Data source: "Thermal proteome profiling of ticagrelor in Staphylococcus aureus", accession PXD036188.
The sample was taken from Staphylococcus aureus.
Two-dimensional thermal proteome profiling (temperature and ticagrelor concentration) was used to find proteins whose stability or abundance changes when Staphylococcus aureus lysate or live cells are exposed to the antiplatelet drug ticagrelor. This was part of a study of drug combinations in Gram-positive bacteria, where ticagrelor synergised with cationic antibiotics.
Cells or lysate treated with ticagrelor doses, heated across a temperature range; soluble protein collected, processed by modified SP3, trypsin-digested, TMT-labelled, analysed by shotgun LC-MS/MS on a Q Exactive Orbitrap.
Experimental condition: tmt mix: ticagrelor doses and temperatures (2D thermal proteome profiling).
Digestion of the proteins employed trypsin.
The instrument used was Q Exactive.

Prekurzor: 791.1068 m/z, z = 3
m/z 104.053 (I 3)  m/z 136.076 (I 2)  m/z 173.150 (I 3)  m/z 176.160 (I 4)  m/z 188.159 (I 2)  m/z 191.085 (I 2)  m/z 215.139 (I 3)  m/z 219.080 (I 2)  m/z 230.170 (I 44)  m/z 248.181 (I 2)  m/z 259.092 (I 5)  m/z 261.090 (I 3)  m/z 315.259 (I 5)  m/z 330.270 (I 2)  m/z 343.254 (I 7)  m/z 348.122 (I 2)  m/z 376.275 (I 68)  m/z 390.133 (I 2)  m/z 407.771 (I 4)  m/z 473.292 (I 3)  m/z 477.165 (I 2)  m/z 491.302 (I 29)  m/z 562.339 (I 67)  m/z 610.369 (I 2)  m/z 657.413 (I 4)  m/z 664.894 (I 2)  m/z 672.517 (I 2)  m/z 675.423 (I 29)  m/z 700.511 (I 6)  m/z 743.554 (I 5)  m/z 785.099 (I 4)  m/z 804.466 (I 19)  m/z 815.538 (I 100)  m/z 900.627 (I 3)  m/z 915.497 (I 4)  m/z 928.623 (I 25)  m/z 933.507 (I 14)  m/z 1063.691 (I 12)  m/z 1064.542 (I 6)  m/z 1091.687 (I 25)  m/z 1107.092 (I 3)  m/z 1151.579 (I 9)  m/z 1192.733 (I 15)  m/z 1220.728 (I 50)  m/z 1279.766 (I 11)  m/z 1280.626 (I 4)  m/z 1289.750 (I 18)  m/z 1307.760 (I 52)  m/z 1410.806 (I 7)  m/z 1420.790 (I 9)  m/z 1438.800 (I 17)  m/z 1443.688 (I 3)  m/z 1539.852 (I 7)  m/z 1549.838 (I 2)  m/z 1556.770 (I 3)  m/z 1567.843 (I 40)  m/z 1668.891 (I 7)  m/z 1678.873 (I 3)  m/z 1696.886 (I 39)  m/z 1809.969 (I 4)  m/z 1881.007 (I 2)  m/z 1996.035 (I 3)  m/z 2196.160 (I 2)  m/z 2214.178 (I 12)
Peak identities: b3 = 815.538, y1 = 376.275, y3 = 562.339, b7 = 1307.760, b6 = 1220.728, tag ion = 230.170, b9 = 1567.843, b10 = 1696.886, y4 = 675.423, y2 = 491.302, b4 = 928.623, b5 = 1091.687, y5 = 804.466, b7-H2O = 1289.750, b8 = 1438.800, a6 = 1192.733, y6 = 933.507, a5 = 1063.691, a7 = 1279.766, b8-H2O = 1420.790, y8 = 1151.579, a8 = 1410.806, a9 = 1539.852, a10 = 1668.891, b1 = 343.254, b2 = 700.511, y7 = 1064.542, a1 = 315.259, EE internal = 259.092, b11 = 1809.969, precursor-H2O^3 = 785.099, y6-H2O = 915.497, y4-H2O = 657.413, y9 = 1280.626, immonium M = 104.053, ME internal = 261.090, a4 = 900.627, b10-H2O = 1678.873, b13 = 1996.035, y10 = 1443.688, y11 = 1556.770, y2-H2O = 473.292, immonium Y = 136.076, MEE internal = 390.133, ESME internal = 477.165, ESM internal = 348.122, SM internal = 219.080, a2 = 672.517, SM-CO internal = 191.085, b9-H2O = 1549.838, b12 = 1881.007
Likeliest peptide: (tmt)-IK(tmt)DIYESMEEIADK(tmt)
Estimated probability: 0.99
Monoisotopic mass: 2370.2961 Da
Mass error: +1.0 ppm
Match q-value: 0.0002
Measured neutral mass: 2370.299 Da
Order taken from the database: none